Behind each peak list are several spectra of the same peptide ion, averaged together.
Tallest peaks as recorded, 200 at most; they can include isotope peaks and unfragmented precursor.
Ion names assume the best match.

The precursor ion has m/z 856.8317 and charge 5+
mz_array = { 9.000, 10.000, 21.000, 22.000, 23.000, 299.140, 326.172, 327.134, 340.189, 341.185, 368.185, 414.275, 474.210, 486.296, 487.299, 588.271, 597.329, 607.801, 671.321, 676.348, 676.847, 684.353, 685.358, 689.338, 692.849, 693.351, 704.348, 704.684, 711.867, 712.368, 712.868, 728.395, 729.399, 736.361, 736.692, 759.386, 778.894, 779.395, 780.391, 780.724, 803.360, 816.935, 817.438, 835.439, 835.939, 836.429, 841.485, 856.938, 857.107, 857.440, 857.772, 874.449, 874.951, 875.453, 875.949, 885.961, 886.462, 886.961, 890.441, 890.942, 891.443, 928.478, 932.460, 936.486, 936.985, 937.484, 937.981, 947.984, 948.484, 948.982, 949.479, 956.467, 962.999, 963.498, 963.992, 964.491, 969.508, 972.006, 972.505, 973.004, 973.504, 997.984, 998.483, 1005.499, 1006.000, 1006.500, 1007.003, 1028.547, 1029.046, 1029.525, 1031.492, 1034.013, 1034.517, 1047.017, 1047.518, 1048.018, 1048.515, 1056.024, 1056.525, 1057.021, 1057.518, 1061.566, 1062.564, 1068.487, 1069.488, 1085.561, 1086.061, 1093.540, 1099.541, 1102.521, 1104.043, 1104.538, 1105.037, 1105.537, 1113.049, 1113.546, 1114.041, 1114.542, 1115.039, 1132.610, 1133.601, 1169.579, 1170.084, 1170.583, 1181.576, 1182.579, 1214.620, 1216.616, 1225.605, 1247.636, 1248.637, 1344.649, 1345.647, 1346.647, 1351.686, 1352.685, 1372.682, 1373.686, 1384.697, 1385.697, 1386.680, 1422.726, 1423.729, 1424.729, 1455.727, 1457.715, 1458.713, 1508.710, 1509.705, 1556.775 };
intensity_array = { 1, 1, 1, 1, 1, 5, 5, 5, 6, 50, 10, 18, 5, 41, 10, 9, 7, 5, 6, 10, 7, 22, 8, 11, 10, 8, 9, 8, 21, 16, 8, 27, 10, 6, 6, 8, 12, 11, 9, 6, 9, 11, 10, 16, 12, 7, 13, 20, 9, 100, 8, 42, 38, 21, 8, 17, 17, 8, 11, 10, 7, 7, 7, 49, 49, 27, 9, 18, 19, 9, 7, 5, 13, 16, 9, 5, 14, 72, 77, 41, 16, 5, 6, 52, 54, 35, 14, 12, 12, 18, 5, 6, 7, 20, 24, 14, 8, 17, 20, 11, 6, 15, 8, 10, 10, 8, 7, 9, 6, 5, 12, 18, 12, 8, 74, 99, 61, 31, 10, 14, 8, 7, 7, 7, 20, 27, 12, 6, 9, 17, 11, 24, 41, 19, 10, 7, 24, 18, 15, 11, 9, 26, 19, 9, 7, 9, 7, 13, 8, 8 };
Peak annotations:
- y4+, 486.296
- y6+, 728.395
- y7+, 841.485
- y9+, 1061.566
- y10+, 1132.610
- y11+, 1247.636
- y12+, 1384.697
- y12++, 692.849
- y13+, 1455.727
- y14+, 1556.775
- y14++, 778.894
- y15++, 835.439
- y16++, 885.961
- y17++, 936.486
- y18++, 972.006
- y19++, 1028.547
- y20++, 1085.561
- b11+, 1214.620
- b12+, 1351.686
- b12++, 676.348
- b13+, 1422.726
- b13++, 711.867
- b15++, 816.935
- b16++, 874.449
- b17++, 947.984
- b18++, 1005.499
- b19++, 1056.024
- b19+++, 704.348
- b20++, 1113.049
- b21++, 1169.579
- y5-NH3+, 597.329
- y18-H2O++, 962.999
- y25-NH3++, 1372.682
- b19-H2O++, 1047.017
- b20-H2O++, 1104.043
- b20-NH3++, 1104.538
- int PLD, 326.172
- int PLE, 340.189
- int PLDFD, 588.271
- y4+ isotope, 487.299
- b12++ isotope, 676.847
- y12++ isotope, 693.351
- b19+++ isotope, 704.684
- b13++ isotope, 712.368
- b13++ 2nd isotope, 712.868
- y6+ isotope, 729.399
- y14++ isotope, 779.395
- b15++ isotope, 817.438
- y15++ isotope, 835.939
- y15++ 2nd isotope, 836.429
- b16++ isotope, 874.951
- b16++ 2nd isotope, 875.453
- b16++ 3rd isotope, 875.949
- y16++ isotope, 886.462
- y16++ 2nd isotope, 886.961
- y17++ isotope, 936.985
- y17++ 2nd isotope, 937.484
- y17++ 3rd isotope, 937.981
- b17++ isotope, 948.484
- b17++ 2nd isotope, 948.982
- b17++ 3rd isotope, 949.479
- y18-H2O++ isotope, 963.498
- y18-H2O++ 2nd isotope, 963.992
- y18-H2O++ 3rd isotope, 964.491
- y18++ isotope, 972.505
- y18++ 2nd isotope, 973.004
- y18++ 3rd isotope, 973.504
- b18++ isotope, 1006.000
- b18++ 2nd isotope, 1006.500
- b18++ 3rd isotope, 1007.003
- y19++ isotope, 1029.046
- b19-H2O++ isotope, 1047.518
- b19-H2O++ 2nd isotope, 1048.018
- b19-H2O++ 3rd isotope, 1048.515
- b19++ isotope, 1056.525
- b19++ 2nd isotope, 1057.021
- b19++ 3rd isotope, 1057.518
- y9+ isotope, 1062.564
- y20++ isotope, 1086.061
- b20-NH3++ isotope, 1105.037
- b20-NH3++ 2nd isotope, 1105.537
- b20++ isotope, 1113.546
- b20++ 2nd isotope, 1114.041
- b20++ 3rd isotope, 1114.542
- y10+ isotope, 1133.601
- b21++ isotope, 1170.084
- b21++ 2nd isotope, 1170.583
- y11+ isotope, 1248.637
- b12+ isotope, 1352.685
- y12+ isotope, 1385.697
- y12+ 2nd isotope, 1386.680
- b13+ isotope, 1423.729
- b13+ 2nd isotope, 1424.729
Candidates:
* VMEGIRIENATHAPLDFDTNIATTITAHDAGYINQPLEK (99%)
Theoretical neutral mass: 4279.1219 Da
Bonds covered: 22 of 38
Residues the ladder does not order: V1-T11, P14-L15, G31-Y32, N34-Q35, P36-K39

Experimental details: Derived from Escherichia coli. Peptides were fragmented with HCD.